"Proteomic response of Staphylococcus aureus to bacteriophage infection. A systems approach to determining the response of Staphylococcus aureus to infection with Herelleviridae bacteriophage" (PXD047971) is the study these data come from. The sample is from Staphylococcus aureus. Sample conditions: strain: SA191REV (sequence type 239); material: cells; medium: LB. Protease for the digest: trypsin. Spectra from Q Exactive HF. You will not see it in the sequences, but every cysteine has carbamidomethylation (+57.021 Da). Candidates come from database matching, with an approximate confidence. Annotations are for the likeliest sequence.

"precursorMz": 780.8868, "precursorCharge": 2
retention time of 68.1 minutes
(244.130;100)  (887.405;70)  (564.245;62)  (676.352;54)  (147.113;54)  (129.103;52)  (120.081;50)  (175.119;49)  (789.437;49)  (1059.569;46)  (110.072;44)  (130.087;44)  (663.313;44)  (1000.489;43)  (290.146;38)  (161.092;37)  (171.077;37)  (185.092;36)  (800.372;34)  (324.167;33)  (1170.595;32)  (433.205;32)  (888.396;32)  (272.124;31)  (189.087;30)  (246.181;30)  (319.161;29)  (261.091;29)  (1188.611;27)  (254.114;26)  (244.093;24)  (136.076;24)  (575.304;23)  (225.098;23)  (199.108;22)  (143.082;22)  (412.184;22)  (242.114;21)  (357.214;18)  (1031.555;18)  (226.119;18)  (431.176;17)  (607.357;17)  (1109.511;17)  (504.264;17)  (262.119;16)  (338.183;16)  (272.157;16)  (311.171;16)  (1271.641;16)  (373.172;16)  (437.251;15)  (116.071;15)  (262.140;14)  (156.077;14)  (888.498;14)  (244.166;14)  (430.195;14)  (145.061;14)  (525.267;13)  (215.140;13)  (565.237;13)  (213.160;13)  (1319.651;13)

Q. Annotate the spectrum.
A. 147.113 -> y1 | 262.140 -> y2 | 319.161 -> y3 | 433.205 -> y4 | 564.245 -> y5 | 663.313 -> y6 | 800.372 -> y7 | 887.405 -> y8 | 1000.489 -> y9 | 1170.595 -> y11 | 1271.641 -> y12 | 189.087 -> b2 | 129.103 -> y1-H2O | 130.087 -> y1-NH3 | 244.130 -> y2-H2O | 171.077 -> b2-H2O | 272.124 -> b3-H2O | 373.172 -> b4-H2O | 430.195 -> b5-H2O | 161.092 -> a2 | 225.098 -> internal SH | 324.167 -> internal SHV | 338.183 -> internal LSH | 437.251 -> internal LSHV | 110.072 -> H immonium

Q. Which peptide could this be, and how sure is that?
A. TSTTGLLSHVMNGDK
Conf.: very strong
Close rivals: none found

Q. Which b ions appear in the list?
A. b2.

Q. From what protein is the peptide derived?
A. UDP-N-acetylmuramate--L-alanine ligase (murC, O31211), residues 113 to 127; it is shared, with other genes numbering 1.

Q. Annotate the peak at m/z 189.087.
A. The ion at m/z 189.087 is b2, corresponding to the first 2 residues (TS), charge 1+.